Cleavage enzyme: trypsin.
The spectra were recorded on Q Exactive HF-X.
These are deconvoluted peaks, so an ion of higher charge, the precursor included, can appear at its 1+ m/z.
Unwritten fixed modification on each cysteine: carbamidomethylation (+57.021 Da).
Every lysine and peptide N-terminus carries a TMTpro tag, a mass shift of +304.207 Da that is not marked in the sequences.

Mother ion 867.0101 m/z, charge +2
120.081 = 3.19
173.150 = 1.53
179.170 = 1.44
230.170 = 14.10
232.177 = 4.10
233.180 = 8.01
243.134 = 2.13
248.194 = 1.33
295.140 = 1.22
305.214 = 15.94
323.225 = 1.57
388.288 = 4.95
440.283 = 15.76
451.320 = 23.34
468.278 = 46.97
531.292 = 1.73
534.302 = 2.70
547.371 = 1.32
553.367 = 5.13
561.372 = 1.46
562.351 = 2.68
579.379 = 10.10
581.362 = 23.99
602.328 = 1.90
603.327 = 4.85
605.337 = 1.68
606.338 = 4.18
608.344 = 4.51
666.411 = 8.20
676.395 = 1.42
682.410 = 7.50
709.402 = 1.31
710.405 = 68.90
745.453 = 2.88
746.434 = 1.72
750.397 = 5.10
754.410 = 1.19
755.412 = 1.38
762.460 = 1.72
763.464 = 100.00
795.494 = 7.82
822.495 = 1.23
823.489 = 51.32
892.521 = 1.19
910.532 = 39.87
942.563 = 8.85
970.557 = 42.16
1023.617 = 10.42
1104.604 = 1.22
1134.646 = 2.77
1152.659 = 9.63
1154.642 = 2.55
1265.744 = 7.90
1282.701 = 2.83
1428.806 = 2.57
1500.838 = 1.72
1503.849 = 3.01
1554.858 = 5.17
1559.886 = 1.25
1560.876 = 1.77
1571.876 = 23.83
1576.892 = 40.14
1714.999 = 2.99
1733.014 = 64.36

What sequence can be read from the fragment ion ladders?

The precursor ion at m/z 867.0101 carries charge 2+, so its neutral mass is 1732.006 Da.

y series, C-terminal end first, starting from the mass of water plus a proton (19.018):
y1 451.320: +432.302 = K(+304.21)
y2 579.379: +128.059 = Q
y3 666.411: +87.032 = S
y4 763.464: +97.053 = P
y5 910.532: +147.068 = F
y6 1023.617: +113.085 = L/I
y7 1152.659: +129.042 = E
y8 1265.744: +113.085 = L/I
Final y -> MH+: 467.27 = Y with the terminal +304.21

b fragments, read from the N-terminus, starting with one proton (1.007):
b1 468.278: +467.271 = Y with the terminal +304.21
b2 581.362: +113.084 = L/I
b3 710.405: +129.043 = E
b4 823.489: +113.084 = L/I
b5 970.557: +147.068 = F
b7 1154.642: +184.085 = a gap, perhaps P + S
b8 1282.701: +128.059 = Q
The whole peptide (MH+ - H2O) lies 432.30 above the last b ion, matching K(+304.21)

The match is YIEIFPSQK (calculated mass 1732.006 Da). Note that the steps do not separate L from I.

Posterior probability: 0.99
Annotation:
763.464: y4
710.405: b3
1733.014: p
823.489: b4
468.278: b1
970.557: b5
910.532: y5
581.362: b2
451.320: y1
305.214: tag ion
440.283: a1
1023.617: y6
579.379: y2
1152.659: y7
942.563: a5
666.411: y3
1265.744: y8
795.494: a4
682.410: a3
553.367: a2
120.081: imm(F)
745.453: y4-H2O
1282.701: b8
1134.646: y7-H2O
562.351: y2-NH3
1154.642: b7
243.134: internal IE
746.434: y4-NH3
561.372: y2-H2O
892.521: y5-H2O